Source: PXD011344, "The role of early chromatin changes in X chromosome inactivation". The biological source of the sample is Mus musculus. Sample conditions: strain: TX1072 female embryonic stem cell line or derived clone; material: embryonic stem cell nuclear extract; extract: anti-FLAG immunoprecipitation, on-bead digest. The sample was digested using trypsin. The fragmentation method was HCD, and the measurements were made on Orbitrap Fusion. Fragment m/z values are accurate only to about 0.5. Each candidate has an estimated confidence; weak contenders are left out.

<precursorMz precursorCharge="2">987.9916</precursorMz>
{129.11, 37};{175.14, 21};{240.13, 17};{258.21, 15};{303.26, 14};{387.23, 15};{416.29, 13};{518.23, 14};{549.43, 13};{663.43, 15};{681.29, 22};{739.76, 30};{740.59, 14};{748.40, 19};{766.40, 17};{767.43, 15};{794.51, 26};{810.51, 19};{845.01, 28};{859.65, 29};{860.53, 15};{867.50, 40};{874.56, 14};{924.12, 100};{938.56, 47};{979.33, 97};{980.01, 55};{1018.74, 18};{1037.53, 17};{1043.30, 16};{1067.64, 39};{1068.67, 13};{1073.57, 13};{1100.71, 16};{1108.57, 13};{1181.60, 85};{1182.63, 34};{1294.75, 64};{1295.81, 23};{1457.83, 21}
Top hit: KEEMYLNEAGFNFVRK
P(correct): 99%
Also possible: none
Mods: none; Molecular formula: C89H135N23O26S; Monoisotopic mass: 1973.9669 Da; Error: +0.9 ppm; Bonds covered: 13 of 15; Taxon: Mus musculus; Residues whose order the peaks leave open: F13-V14, R15-K16
Assigned peaks:
ion	m/z
y15++	924.12
precursor-H2O++	979.33
y10+	1181.60
y11+	1294.75
y8+	938.56
y7+	867.50
y9+	1067.64
y1-H2O+	129.11
y10+ isotope	1182.63
y14++	859.65
b6+	794.51
y11+ isotope	1295.81
b5+	681.29
y12+	1457.83
y6+	810.51
b2-H2O+	240.13
b8+	1037.53
a6+	766.40
y5+	663.43
b2+	258.21
b3+	387.23
y2+	303.26
b4+	518.23
y4+	549.43
y9+ isotope	1068.67
b9+	1108.57